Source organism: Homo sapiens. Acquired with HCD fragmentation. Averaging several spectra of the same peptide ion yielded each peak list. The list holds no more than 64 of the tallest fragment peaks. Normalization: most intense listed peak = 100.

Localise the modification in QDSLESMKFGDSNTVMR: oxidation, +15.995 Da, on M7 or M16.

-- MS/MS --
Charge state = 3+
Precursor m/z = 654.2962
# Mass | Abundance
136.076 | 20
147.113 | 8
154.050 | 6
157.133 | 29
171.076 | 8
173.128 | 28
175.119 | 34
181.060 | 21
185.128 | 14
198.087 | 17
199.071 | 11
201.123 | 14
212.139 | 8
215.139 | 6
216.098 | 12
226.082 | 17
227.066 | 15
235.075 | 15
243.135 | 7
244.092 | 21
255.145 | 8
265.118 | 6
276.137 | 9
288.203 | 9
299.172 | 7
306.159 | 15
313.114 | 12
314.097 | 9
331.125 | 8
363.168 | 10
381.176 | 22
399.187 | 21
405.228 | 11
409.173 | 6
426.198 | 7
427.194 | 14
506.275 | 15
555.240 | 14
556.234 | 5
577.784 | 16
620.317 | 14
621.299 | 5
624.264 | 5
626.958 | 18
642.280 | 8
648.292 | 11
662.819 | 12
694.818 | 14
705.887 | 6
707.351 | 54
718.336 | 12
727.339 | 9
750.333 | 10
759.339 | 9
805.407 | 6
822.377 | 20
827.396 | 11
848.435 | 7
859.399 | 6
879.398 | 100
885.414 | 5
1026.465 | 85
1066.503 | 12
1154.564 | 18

The modification resides on M7; written in full, QDSLESM[+15.9949]KFGDSNTVMR. A fit to y(6) at 707.351, y(8) at 879.398 and y(9) at 1026.465 is obtained with M7 and not with M16.

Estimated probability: 99%
Assignments: y(8) 879.398; y(9) 1026.465; y(6) 707.351; y(1) 175.119; int(SL-28) 173.128; b(2) 244.092; y(7) 822.377; y(10) 1154.564; b(2)-18 226.082; y(10)(2+) 577.784; y(4) 506.275; int(SM[+15.9949]) 235.075; b(2)-17 227.066; y(2) 306.159; y(12)(2+) 694.818; b(5)-18 555.240; y(5) 620.317; int(SL) 201.123; a(2) 216.098; y(12)-64(2+) 662.819; b(3)-18 313.114; prec-18(3+) 648.292; y(15)-64(2+) 827.396; y(3) 405.228; y(13)-18(2+) 750.333; int(SM[+15.9949]K) 363.168; y(13)(2+) 759.339; y(13)-64(2+) 727.339; int(M[+15.9949]K) 276.137; b(3)-17 314.097; b(3) 331.125; b(4)-18 426.198; int(LE) 243.135; int(LE-28) 215.139; y(15)(2+) 859.399; b(5)-18 M+1 556.234